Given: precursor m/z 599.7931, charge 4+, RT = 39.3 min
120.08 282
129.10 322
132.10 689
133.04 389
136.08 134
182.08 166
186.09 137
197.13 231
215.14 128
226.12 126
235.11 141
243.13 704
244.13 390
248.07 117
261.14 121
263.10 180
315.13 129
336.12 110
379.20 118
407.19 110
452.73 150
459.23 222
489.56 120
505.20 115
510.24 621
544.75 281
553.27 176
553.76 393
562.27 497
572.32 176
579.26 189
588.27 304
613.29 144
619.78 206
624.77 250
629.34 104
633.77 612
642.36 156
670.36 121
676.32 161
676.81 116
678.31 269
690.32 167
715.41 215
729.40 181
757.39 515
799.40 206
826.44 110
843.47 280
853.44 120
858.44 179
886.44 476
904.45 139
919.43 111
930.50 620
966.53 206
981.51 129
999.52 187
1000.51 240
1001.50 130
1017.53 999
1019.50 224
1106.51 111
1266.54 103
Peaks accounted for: y1 +L 132.10, y2 +E 261.14, y6 715.41, y7 +Q 843.47, y8 +S 930.50, y9 +S 1017.53, b2 +DK 244.13, b6 642.36, b7++ +D 379.20, b8 +F 904.45, b8++ 452.73, b9++ +D 510.24, b10 +S 1106.51, b10++ 553.76, b11 +C(+57.02) 1266.54, b11++ 633.77, b12++ +I 690.32, b13+++ +S 489.56, b16++ +SQR 919.43, b16+++ 613.29, y2-H2O 243.13, y7-NH3 826.44, y9-H2O 999.52, y9-NH3 1000.51, b2-H2O 226.12, b8-H2O 886.44, b10-H2O++ 544.75, b11-H2O++ 624.77, int GQ 186.09, int DF-CO 235.11, int SC(+57.02) 248.07, int DF 263.10, int QAD 315.13, int SSQR 459.23, imm F 120.08, imm C(cam) 133.04
What it could be:
  DKKAQADFDSC(+57.02)ISSQRIGQEL, probability 0.98
Formula: C99H162N30O37S
Monoisotopic mass: 2395.1438 Da
Intensity explained: 65%
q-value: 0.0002
Protein: Protein PRRC2B (PRRC2B, Q5JSZ5)
Protein positions: 809-829
Measured neutral mass: 2395.143 Da
Residues whose order the peaks leave open: D1-K2, K3-A6, I17-Q19

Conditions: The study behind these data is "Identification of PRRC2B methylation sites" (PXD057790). Biological source: Homo sapiens. Protein digestion was performed with chymotrypsin. Tandem mass spectra were obtained on Q Exactive by means of HCD fragmentation.